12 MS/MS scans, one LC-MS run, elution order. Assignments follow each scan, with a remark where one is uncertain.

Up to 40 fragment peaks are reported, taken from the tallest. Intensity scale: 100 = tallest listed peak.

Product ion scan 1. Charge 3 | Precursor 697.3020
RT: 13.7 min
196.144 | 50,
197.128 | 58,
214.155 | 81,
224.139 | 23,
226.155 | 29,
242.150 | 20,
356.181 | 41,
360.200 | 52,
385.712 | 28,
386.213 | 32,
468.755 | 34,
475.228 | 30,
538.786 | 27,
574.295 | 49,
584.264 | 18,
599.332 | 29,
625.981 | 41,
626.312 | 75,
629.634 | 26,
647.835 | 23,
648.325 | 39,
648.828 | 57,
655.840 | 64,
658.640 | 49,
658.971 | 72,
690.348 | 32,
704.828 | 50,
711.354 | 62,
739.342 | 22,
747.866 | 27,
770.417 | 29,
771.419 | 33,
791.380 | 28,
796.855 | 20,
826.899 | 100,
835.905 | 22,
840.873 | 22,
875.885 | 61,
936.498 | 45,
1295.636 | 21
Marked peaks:
360.200  y3 +ANR
475.228  y4 +D
574.295  y5 +V
711.354  y6 +H
356.181  y6(2+)
936.498  y8 +PK
468.755  y8(2+)
704.828  y12(2+)
242.150  b2 +QI
538.786  y10-H3PO4(2+)
655.840  y12-H3PO4(2+)
739.342  y13-H3PO4(2+)
796.855  y14-H3PO4(2+)
875.885  y16-H3PO4(2+)
224.139  b2-H2O
584.264  b6-H3PO4
214.155  a2
226.155  int. PK
Putative peptide: QIASDS[Phospho]PHAS[Phospho]PKHVDANR [0.99]

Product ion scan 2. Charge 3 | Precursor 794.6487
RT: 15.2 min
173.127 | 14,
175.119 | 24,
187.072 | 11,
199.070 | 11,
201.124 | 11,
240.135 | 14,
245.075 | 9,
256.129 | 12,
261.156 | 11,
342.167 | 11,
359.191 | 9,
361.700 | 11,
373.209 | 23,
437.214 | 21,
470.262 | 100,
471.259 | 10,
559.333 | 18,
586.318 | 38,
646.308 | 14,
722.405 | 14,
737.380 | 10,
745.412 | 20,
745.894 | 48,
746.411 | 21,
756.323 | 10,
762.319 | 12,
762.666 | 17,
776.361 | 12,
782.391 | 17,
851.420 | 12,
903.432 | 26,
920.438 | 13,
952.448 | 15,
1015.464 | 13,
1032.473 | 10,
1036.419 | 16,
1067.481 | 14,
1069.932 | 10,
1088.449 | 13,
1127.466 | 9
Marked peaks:
175.119  y1 +R
559.333  y4 +QQK
722.405  y5 +Y
361.700  y5(2+)
952.448  y7 +DD
1067.481  y8 +D
646.308  b6
1088.449  b10-H3PO4
Putative peptide: KSLDSDES[Phospho]EDEDDDYQQKR [0.75]; KS[Phospho]LDSDESEDEDDDYQQKR [0.10]; KSLDS[Phospho]DESEDEDDDYQQKR [0.05]
Too few site-determining ions to place the modification firmly.

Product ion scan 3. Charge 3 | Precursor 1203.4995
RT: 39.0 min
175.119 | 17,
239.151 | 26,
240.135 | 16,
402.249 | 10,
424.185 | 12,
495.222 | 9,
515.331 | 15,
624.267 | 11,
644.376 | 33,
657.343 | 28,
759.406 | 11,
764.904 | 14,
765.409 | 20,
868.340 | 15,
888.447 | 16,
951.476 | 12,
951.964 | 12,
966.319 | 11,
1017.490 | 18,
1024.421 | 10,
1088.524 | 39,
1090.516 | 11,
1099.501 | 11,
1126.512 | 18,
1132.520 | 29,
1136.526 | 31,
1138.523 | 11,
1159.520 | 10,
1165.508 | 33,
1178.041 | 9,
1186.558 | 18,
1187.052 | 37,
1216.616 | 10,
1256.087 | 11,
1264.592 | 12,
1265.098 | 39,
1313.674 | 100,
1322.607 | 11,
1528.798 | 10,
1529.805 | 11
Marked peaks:
175.119  y1 +R
402.249  y3 +LN
515.331  y4 +I
644.376  y5 +E
759.406  y6 +D
888.447  y7 +E
1017.490  y8 +E
1088.524  y9 +A
1216.616  y10 +K
1313.674  y11 +P
657.343  y11(2+)
1528.798  y13 +SK
764.904  y13(2+)
951.476  y16(2+) +EED
1186.558  y21-H3PO4(2+)
1264.592  y23-H3PO4(2+)
239.151  b2-H2O
240.135  b2-NH3
966.319  b8-NH3
765.409  y13(2+) iso1
1187.052  y21-H3PO4(2+) iso1
1529.805  y13 iso1
Putative peptide: QKS[Phospho]DAEEDGVTGS[Phospho]QDEEDSKPKAEEDEILNR [0.60]; QKS[Phospho]DAEEDGVT[Phospho]GSQDEEDSKPKAEEDEILNR [0.30]
Too few site-determining ions to place the modification firmly.

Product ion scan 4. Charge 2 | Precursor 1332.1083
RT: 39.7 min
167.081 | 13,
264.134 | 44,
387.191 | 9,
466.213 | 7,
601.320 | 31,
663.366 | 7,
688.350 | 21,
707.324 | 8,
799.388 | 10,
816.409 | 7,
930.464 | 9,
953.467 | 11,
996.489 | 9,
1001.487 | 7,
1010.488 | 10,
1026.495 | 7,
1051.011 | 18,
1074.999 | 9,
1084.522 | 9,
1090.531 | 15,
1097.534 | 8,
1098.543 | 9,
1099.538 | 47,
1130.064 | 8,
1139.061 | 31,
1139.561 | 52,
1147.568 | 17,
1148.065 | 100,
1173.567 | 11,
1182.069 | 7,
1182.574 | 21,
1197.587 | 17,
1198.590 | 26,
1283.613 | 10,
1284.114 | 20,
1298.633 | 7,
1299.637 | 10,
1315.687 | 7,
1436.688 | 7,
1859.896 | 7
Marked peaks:
601.320  y5
688.350  y6 +S
816.409  y7 +Q
953.467  y8 +H
1197.587  y10 +PF
1298.633  y11 +T
1147.568  y22(2+)
387.191  y3-H2O
799.388  y7-NH3
1090.531  y21-NH3(2+)
1182.069  y23-H3PO4(2+)
466.213  b5-H3PO4
707.324  b8-H3PO4
1299.637  y11 iso1
Putative peptide: MAS[Phospho]PPPSGPPSAAHTPFHQSPVEEK [0.90]

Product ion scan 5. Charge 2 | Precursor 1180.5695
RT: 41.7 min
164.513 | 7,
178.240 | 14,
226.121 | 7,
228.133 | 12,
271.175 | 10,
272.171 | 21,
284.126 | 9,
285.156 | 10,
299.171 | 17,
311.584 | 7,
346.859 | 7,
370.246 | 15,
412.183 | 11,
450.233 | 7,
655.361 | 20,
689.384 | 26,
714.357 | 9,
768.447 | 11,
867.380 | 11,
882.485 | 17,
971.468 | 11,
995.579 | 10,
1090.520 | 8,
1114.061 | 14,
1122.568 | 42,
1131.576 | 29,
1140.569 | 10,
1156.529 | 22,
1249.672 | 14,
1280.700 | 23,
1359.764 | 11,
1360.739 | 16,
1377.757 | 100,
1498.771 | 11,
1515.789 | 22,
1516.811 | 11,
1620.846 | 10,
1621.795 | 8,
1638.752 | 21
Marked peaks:
655.361  y6
768.447  y7 +L
882.485  y8 +N
995.579  y9 +L
1280.700  y12 +PST
1377.757  y13 +P
689.384  y13(2+)
228.133  b3 +LGG
299.171  b4 +A
1360.739  y13-NH3
1620.846  y16-H3PO4
271.175  a4
1131.576  prec-H3PO4(2+)
285.156  int. GGAV
Putative peptide: LGGAVEDSSS[Phospho]PPSTLNLSGAHRK [0.80]; LGGAVEDS[Phospho]SSPPSTLNLSGAHRK [0.05]
Too few site-determining ions to place the modification firmly.

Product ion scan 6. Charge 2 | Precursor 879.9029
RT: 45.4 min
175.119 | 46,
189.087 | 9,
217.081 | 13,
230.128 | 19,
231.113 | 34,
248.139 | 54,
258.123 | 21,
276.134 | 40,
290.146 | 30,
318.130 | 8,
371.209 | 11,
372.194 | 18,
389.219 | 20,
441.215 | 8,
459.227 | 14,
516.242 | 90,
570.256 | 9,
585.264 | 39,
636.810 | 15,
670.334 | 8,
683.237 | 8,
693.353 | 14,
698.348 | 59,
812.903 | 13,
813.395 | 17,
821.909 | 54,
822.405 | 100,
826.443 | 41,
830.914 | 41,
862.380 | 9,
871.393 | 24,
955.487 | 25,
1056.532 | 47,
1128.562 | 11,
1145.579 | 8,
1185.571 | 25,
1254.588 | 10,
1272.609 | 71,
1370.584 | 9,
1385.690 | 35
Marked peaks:
175.119  y1 +R
290.146  y2 +D
516.242  y4 +PE
683.237  y5 +S[Phospho]
1370.584  y11
276.134  b2 +QF
389.219  b3 +L
585.264  y5-H3PO4
698.348  y6-H3PO4
826.443  y7-H3PO4
955.487  y8-H3PO4
1056.532  y9-H3PO4
1185.571  y10-H3PO4
1272.609  y11-H3PO4
636.810  y11-H3PO4(2+)
1385.690  y12-H3PO4
693.353  y12-H3PO4(2+)
258.123  b2-H2O
371.209  b3-H2O
372.194  b3-NH3
459.227  b4-NH3
1145.579  b10-H3PO4
248.139  a2
830.914  prec-H3PO4(2+)
871.393  prec-NH3(2+)
189.087  int. SE-CO
217.081  int. SE
318.130  int. SET
Putative peptide: QFLSETEKLS[Phospho]PEDR [0.99]

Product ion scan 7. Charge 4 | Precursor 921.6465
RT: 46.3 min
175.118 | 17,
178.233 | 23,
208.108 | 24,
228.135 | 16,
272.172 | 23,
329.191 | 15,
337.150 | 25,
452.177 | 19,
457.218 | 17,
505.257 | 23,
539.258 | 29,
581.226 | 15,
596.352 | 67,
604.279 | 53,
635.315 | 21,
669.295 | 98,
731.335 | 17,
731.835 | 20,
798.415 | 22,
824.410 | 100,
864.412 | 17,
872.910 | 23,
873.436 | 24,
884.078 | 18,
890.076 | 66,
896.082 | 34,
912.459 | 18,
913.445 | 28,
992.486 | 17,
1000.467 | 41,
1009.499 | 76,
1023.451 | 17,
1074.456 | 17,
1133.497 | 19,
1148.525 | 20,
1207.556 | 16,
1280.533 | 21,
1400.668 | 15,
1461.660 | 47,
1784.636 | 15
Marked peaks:
175.118  y1 +R
272.172  y2 +P
329.191  y3 +G
596.352  y6 +GPL
798.415  y8 +SD
912.459  y9 +N
1009.499  y10 +P
505.257  y10(2+)
1280.533  b22(2+)
992.486  y10-NH3
208.108  b2-H2O
337.150  b3-NH3
452.177  b4-NH3
581.226  b5-NH3
Putative peptide: QPQDEFYDQAS[Phospho]PDKRTEADGNSDPNSDGPLGPR [0.70]; QPQDEFYDQASPDKRTEADGNS[Phospho]DPNSDGPLGPR [0.10]; QPQDEFYDQASPDKRT[Phospho]EADGNSDPNSDGPLGPR [0.05]; QPQDEFY[Phospho]DQASPDKRTEADGNSDPNSDGPLGPR [0.05]
Too few site-determining ions to place the modification firmly.

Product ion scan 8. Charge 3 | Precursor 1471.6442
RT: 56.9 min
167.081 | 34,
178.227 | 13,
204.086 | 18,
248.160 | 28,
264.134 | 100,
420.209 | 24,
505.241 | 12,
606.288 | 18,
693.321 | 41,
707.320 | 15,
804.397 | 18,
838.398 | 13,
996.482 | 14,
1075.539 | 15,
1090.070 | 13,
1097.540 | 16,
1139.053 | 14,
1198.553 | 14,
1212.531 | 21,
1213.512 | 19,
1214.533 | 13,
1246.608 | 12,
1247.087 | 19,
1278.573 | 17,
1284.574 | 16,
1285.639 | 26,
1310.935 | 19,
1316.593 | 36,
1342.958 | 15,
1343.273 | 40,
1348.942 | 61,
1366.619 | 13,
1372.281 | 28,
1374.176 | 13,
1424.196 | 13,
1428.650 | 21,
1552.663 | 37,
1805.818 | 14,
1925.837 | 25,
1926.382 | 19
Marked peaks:
248.160  y2 +TK
420.209  y4 +GD
606.288  y5 +W
693.321  y6 +S
1212.531  y10
1552.663  y13 +PQD
1366.619  b26(2+)
707.320  b8-H2O
Putative peptide: MASPPPSGPPSAAHTPFHQS[Phospho]PVEEKSEPQDFQEDSWGDTK [0.20]; MAS[Phospho]PPPSGPPSAAHTPFHQSPVEEKSEPQDFQEDSWGDTK [0.15]; MASPPPSGPPSAAHT[Phospho]PFHQSPVEEKSEPQDFQEDSWGDTK [0.10]; MASPPPSGPPSAAHTPFHQSPVEEKS[Phospho]EPQDFQEDSWGDTK [0.05]; none of these [0.50]
Too few site-determining ions to place the modification firmly.

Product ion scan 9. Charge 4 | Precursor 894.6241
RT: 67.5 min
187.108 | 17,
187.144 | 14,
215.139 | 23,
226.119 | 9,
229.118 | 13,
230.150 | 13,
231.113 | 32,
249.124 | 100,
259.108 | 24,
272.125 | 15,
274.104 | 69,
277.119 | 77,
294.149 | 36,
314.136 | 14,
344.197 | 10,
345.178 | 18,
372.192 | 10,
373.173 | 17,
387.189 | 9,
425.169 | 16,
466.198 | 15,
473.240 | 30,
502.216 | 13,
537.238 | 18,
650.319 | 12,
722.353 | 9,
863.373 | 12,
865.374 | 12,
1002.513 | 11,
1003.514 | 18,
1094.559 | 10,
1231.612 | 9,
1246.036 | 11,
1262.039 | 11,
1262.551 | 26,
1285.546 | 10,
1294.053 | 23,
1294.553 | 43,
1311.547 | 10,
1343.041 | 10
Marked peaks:
294.149  y2 +M[Oxidation]K
466.198  y4 +GD
537.238  y5 +A
650.319  y6 +L
1343.041  y23(2+)
277.119  b2 +EF
230.150  y2-CH4SO
345.178  y3-CH4SO
1262.551  y11-H2O
865.374  y15-H3PO4(2+)
1294.053  y23-H3PO4(2+)
259.108  b2-H2O
372.192  b3-H2O
473.240  b4-H2O
249.124  a2
187.144  int. IT-CO
215.139  int. IT
229.118  int. VE
272.125  int. GDV
274.104  int. TGD
314.136  int. PTD
373.173  int. EDK
387.189  int. ITGD
502.216  int. EEDK
1294.553  y23-H3PO4(2+) iso1
Putative peptide: EFITGDVEPTDAESAWHS[Phospho]ENEEEDKLAGDM[Oxidation]K [0.50]; EFITGDVEPTDAES[Phospho]AWHSENEEEDKLAGDM[Oxidation]K [0.05]; none of these [0.45]
Too few site-determining ions to place the modification firmly.

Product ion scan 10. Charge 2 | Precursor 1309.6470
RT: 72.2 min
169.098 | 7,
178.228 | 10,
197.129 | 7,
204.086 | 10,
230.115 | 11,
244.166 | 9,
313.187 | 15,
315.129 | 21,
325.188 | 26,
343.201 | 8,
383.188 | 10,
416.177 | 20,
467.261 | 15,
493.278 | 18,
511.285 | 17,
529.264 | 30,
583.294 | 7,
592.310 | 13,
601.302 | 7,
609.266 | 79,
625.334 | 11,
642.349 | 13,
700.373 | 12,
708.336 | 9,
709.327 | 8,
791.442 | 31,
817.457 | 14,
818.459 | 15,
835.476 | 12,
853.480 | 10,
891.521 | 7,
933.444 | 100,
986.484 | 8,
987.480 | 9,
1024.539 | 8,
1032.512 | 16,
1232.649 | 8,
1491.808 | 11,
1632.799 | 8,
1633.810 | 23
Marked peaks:
244.166  y2 +PK
609.266  y5 +PTS[Phospho]
708.336  y6 +V
933.444  y8 +PQ
1032.512  y9 +V
1232.649  y11 +TV
1632.799  y15
343.201  b3 +LTQ
529.264  b5 +AD
642.349  b6 +I
986.484  b9 +SEQ
313.187  y3-H3PO4
511.285  y5-H3PO4
835.476  y8-H3PO4
197.129  b2-H2O
325.188  b3-H2O
169.098  int. PA
230.115  int. TQ
315.129  int. QAD
416.177  int. TQAD
601.302  int. PAMTTV
987.480  b9 iso1
Putative peptide: LTQADISEQPAMTTVVPQVPTS[Phospho]PK [0.90]

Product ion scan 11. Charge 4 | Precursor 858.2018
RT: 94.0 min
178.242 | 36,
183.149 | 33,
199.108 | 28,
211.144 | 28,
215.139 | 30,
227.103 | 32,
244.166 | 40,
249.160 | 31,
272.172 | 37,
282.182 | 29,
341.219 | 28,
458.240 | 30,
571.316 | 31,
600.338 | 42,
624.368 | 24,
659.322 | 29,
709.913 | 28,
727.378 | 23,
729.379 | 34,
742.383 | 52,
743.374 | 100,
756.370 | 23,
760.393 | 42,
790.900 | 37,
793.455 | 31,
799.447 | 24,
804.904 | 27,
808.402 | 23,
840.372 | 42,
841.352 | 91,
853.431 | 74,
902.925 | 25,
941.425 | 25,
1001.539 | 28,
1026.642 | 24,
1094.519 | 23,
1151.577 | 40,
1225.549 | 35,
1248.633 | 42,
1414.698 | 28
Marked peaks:
272.172  y2 +PR
941.425  y8
1151.577  y10 +PL
1248.633  y11 +P
624.368  b6
659.322  y12-H3PO4(2+)
1414.698  y13-H3PO4
756.370  y14-H3PO4(2+)
804.904  y15-H3PO4(2+)
853.431  y16-H3PO4(2+)
282.182  int. PLA
Putative peptide: TQPLALPPPPPPPLPLPPPPS[Phospho]PPLADEQPEPR [0.90]

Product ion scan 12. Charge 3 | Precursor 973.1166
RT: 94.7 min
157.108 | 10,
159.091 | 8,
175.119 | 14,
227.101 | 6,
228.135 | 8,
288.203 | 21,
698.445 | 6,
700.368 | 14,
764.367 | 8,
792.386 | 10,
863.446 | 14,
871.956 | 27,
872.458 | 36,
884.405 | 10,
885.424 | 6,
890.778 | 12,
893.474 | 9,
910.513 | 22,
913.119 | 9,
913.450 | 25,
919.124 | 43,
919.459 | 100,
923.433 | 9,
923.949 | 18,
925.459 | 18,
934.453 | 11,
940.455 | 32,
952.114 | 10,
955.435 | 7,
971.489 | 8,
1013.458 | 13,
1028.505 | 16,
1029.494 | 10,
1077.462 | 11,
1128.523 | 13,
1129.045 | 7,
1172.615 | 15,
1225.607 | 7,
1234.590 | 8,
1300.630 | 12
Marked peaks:
175.119  y1 +R
288.203  y2 +L
764.367  y6
698.445  b6
910.513  b8 +PD
1172.615  b10 +FD
871.956  b14(2+)
157.108  y1-H2O
700.368  y6-CH4SO
1077.462  y9-H3PO4
955.435  y15-H3PO4(2+)
863.446  b14-NH3(2+)
1028.505  b17-H3PO4(2+)
1128.523  b19-H3PO4(2+)
940.455  prec-H3PO4(3+)
159.091  immonium W
872.458  b14(2+) iso1
Putative peptide: RPLFLAPDFDRWLDES[Phospho]DAEM[Oxidation]ELR [0.90]

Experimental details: The sample under study is from Mus musculus. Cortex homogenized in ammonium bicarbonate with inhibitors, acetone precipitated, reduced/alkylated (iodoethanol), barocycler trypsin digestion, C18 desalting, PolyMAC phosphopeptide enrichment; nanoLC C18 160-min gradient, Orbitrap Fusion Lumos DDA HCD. Experimental condition: strain: C57; material: sensorimotor cortex homogenate; treatment: alpha-synuclein preformed fibrils; time: 3 months post-injection; extract: phosphopeptide enrichment (PolyMAC). enzyme=trypsin. Acquisition: HCD on Orbitrap Fusion Lumos.